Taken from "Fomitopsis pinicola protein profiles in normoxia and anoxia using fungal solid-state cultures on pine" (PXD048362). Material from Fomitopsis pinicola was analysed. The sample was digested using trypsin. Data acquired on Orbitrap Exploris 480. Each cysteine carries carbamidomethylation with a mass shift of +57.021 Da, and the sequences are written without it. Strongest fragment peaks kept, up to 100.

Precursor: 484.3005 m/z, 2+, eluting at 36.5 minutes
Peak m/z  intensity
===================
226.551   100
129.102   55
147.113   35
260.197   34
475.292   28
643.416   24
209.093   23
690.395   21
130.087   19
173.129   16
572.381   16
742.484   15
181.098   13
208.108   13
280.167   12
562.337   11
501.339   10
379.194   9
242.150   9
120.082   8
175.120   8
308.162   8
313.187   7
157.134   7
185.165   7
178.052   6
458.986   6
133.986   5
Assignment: QPVAALQIK
Confidence: 99%
Mods: none; Chemical formula: C44H78N12O12; Calculated monoisotopic mass: 966.5862 Da; Precursor mass error: +0.2 ppm; Intensity explained: 64%; Bond coverage: 6 of 8; Source protein: Clavaminate synthase-like protein (DAEQUDRAFT_745906, A0A165P9J0); Protein positions: 223-231; Observed mass: 966.586 Da; Order not fixed by the main ion series: Q1-P2, L6-Q7
Annotated peaks:
  147.113 y1
  260.197 y2
  501.339 y4
  572.381 y5
  643.416 y6
  742.484 y7
  129.102 y1-H2O
  130.087 y1-NH3
  208.108 b2-H2O
  209.093 b2-NH3
  308.162 b3-NH3
  379.194 b4-NH3
  562.337 b6-H2O
  690.395 b7-H2O
  475.292 parent-H2O++
  242.150 internal LQ
  313.187 internal ALQ